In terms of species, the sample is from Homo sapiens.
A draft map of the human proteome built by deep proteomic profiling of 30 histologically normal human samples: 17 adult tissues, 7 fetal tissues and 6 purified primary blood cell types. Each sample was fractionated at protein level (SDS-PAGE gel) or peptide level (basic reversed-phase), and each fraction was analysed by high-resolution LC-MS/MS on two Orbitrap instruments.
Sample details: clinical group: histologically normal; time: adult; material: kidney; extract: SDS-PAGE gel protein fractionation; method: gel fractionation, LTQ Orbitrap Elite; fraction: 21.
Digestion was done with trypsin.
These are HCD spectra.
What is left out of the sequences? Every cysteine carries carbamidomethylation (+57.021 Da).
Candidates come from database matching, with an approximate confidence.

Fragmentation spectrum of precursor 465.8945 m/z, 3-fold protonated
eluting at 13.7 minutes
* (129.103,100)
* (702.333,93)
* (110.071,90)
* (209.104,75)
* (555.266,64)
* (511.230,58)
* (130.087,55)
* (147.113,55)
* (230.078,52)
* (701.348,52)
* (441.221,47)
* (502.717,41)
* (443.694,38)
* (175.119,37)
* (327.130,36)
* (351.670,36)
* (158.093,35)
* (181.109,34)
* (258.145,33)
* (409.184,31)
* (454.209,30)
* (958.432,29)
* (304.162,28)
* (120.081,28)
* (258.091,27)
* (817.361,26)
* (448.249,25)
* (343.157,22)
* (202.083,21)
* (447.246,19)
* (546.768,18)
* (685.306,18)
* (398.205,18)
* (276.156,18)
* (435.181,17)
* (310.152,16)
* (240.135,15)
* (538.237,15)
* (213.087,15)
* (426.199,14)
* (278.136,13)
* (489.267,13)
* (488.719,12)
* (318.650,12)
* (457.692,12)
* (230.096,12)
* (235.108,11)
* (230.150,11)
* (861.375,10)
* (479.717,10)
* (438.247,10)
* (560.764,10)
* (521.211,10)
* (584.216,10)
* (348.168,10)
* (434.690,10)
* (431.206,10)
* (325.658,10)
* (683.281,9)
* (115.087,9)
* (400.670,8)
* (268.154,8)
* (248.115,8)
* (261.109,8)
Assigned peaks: H immonium at 110.071 | y_1-H2O at 129.103 | y_1-NH3 at 130.087 | y_1 at 147.113 | a_2 at 181.109 | b_2 at 209.104 | y_2-H2O at 258.145 | b_5++ at 268.154 | y_2 at 276.156 | b_3 at 310.152 | PN(deam)N internal at 327.130 | b_6++ at 348.168 | PN(deam)NV internal at 426.199 | b_4 at 438.247 | b_8++ at 454.209 | y_8++ at 479.717 | y_4 at 489.267 | b_9-NH3++ at 502.717 | b_9++ at 511.230 | b_10++ at 560.764 | PCPN(deam)N internal at 584.216 | PCPN(deam)NV internal at 683.281 | y_6 at 701.348 | y_7 at 861.375 | y_8 at 958.432
Best hit: HATKPCPN(deam)NVEK
Confidence: secure
Runners-up: n/a
Modifications: deamidation on N8 | Elemental formula: C58H94N18O20S | Precursor mass error: +0.3 ppm | Matched intensity: 48% | Cleavages seen: 9 of 11 | Protein's organism: Homo sapiens | Neutral mass: 1394.662 Da | Stretches of unproven order: H1-A2, P7-N8